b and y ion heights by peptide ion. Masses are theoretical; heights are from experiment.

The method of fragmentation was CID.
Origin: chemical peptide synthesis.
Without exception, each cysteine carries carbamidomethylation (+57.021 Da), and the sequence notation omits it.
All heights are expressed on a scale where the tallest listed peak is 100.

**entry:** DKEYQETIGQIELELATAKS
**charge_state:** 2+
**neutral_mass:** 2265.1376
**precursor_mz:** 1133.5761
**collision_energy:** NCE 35
# Product m/z	relative abundance %	ion
373.172	4	b3
406.230	7	y4
477.267	7	y5
536.235	4	b4
590.351	13	y6
596.778	1	b10²⁺
630.346	3	y12²⁺
653.320	3	b11²⁺
664.294	6	b5
717.841	3	b12²⁺
719.393	12	y7
737.412	2	y14²⁺
774.383	2	b13²⁺
793.336	16	b6
832.477	17	y8
838.904	4	b14²⁺
894.384	11	b7
895.446	6	b15²⁺
930.965	3	b16²⁺
947.494	4	y17²⁺
961.520	28	y9
981.489	5	b17²⁺
1007.468	55	b8
1017.007	5	b18²⁺
1064.490	9	b9
1074.604	23	y10
1076.063	42	y19²⁺
1081.055	25	b19²⁺
1192.548	14	b10
1202.663	12	y11
1259.684	100	y12
1305.632	22	b11
1372.768	22	y13
1434.675	14	b12
1473.816	30	y14
1547.759	11	b13
1602.859	19	y15
1676.801	12	b14
1730.917	9	y16
1789.885	11	b15
1860.923	13	b16
1893.980	8	y17
1961.970	6	b17

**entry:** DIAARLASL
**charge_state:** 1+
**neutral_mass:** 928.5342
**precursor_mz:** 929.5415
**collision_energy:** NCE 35
# Product m/z	relative abundance %	ion
290.171	1	y3
300.155	2	b3
371.193	1	b4
403.255	1	y4
527.294	8	b5
559.356	1	y5
630.393	1	y6
640.378	2	b6
701.430	11	y7
711.415	4	b7
798.447	9	b8
814.515	100	y8

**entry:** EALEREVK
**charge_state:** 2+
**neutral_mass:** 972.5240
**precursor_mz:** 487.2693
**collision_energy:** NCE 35
# Product m/z	relative abundance %	ion
147.113	22	y1
201.087	15	b2
246.181	53	y2
266.166	2	y4²⁺
300.161	3	b5²⁺
314.171	6	b3
330.687	3	y5²⁺
364.682	4	b6²⁺
375.224	5	y3
387.229	48	y6²⁺
414.217	6	b7²⁺
422.748	67	y7²⁺
443.214	19	b4
531.325	40	y4
599.315	8	b5
660.367	30	y5
728.357	77	b6
773.452	38	y6
827.426	100	b7
844.489	7	y7

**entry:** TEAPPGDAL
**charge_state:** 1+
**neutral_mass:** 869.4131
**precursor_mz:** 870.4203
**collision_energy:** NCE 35
# Product m/z	relative abundance %	ion
302.135	1	b3
318.166	1	y3
375.187	1	y4
399.187	1	b4
472.240	5	y5
496.240	1	b5
553.262	1	b6
569.293	100	y6
640.330	31	y7
668.289	8	b7
739.326	15	b8
769.373	1	y8

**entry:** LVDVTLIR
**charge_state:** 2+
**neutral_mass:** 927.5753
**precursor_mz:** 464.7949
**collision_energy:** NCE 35
# Product m/z	relative abundance %	ion
175.119	2	y1
213.160	22	b2
288.203	5	y2
301.205	1	y5²⁺
328.187	8	b3
358.719	1	y6²⁺
401.287	7	y3
408.253	1	y7²⁺
427.255	8	b4
502.335	21	y4
528.303	3	b5
601.403	8	y5
641.387	3	b6
716.430	100	y6
754.471	2	b7
815.499	3	y7

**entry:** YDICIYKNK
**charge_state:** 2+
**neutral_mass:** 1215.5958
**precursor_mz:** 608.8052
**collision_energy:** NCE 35
# Product m/z	relative abundance %	ion
261.156	10	y2
279.098	14	b2
389.251	9	y3
392.182	6	b3
413.218	5	y6²⁺
469.760	100	y7²⁺
478.731	1	b7²⁺
527.273	14	y8²⁺
552.212	44	b4
552.314	44	y4
665.296	29	b5
665.398	29	y5
825.429	45	y6
828.360	6	b6
938.513	17	y7
956.455	3	b7
1053.540	5	y8
1070.498	8	b8

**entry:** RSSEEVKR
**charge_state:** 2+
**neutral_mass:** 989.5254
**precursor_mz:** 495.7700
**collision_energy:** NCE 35
# Product m/z	relative abundance %	ion
175.119	42	y1
244.140	5	b2
266.166	1	y4²⁺
295.132	1	b5²⁺
303.214	3	y2
331.172	2	b3
344.667	1	b6²⁺
374.203	6	y6²⁺
402.282	29	y3
460.215	32	b4
531.325	16	y4
589.258	27	b5
660.367	5	y5
688.326	11	b6
747.400	9	y6
816.421	100	b7
834.432	21	y7

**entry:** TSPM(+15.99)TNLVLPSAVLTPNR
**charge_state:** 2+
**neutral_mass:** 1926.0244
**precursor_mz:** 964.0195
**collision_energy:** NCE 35
# Product m/z	relative abundance %	ion
286.140	1	b3
289.162	2	y2
386.215	5	y3
433.175	13	b4
487.262	9	y4
534.223	4	b5
534.314	4	y10²⁺
600.346	9	y5
640.390	3	y12²⁺
648.266	3	b6
697.412	3	y13²⁺
699.415	7	y6
761.350	5	b7
770.452	6	y7
821.453	9	y15²⁺
857.484	12	y8
860.418	16	b8
869.980	68	y16²⁺
913.496	11	y17²⁺
954.537	100	y9
973.502	5	b9
1067.621	46	y10
1070.555	6	b10
1157.587	3	b11
1166.689	27	y11
1228.624	3	b12
1279.773	9	y12
1327.693	7	b13
1393.816	7	y13
1440.777	6	b14
1494.864	4	y14
1541.824	8	b15
1638.877	1	b16
1641.899	1	y15
1752.920	3	b17

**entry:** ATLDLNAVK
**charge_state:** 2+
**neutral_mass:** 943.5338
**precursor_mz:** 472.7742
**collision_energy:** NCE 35
# Product m/z	relative abundance %	ion
147.113	6	y1
173.092	27	b2
216.134	1	y4²⁺
246.181	14	y2
286.176	2	b3
317.218	5	y3
330.190	1	y6²⁺
386.732	61	y7²⁺
401.203	13	b4
431.261	18	y4
437.256	20	y8²⁺
514.287	8	b5
544.345	24	y5
628.330	2	b6
659.372	75	y6
699.367	5	b7
772.456	100	y7
798.436	8	b8
873.504	1	y8

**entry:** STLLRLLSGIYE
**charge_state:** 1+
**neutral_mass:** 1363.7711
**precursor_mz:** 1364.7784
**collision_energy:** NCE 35
# Product m/z	relative abundance %	ion
415.255	1	b4
568.261	1	y5
571.356	24	b5
681.345	2	y6
684.440	6	b6
794.429	2	y7
797.524	12	b7
884.556	8	b8
941.578	19	b9
950.531	15	y8
1054.662	28	b10
1063.615	13	y9
1176.699	14	y10
1217.725	100	b11
1277.746	4	y11